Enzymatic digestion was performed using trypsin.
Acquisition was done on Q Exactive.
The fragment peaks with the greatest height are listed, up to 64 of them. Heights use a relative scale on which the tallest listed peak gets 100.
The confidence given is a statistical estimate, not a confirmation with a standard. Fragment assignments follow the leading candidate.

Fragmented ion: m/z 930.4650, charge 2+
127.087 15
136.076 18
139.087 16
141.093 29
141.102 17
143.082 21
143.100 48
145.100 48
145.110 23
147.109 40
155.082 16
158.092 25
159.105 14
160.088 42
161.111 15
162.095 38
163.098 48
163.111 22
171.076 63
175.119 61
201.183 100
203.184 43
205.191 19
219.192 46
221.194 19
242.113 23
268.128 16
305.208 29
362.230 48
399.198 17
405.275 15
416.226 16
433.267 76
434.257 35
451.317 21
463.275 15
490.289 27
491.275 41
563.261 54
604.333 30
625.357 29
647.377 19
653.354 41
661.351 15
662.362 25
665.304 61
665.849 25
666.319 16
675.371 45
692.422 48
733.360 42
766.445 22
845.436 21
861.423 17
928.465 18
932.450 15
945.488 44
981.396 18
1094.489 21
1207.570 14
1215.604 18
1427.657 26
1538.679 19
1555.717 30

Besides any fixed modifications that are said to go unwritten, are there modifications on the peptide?
Yes, modified as follows: an iTRAQ 8-plex tag on the N-terminus and carbamidomethylation on C12.

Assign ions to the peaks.
immonium Y: 136.076
y1-NH3: 158.092
y1: 175.119
a1: 405.275
b1: 433.267
b2: 490.289
a3: 625.357
b3: 653.354
y5: 665.304
b4: 766.445
y8: 981.396
y9: 1094.489
y10: 1207.570
y12: 1427.657

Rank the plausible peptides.
[iTRAQ8plex]-QGYILNSDQTTC[Carbamidomethyl]R
Posterior probability: 99%

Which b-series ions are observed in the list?
b1, b2, b3 and b4.

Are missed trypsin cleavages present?
The peptide contains none.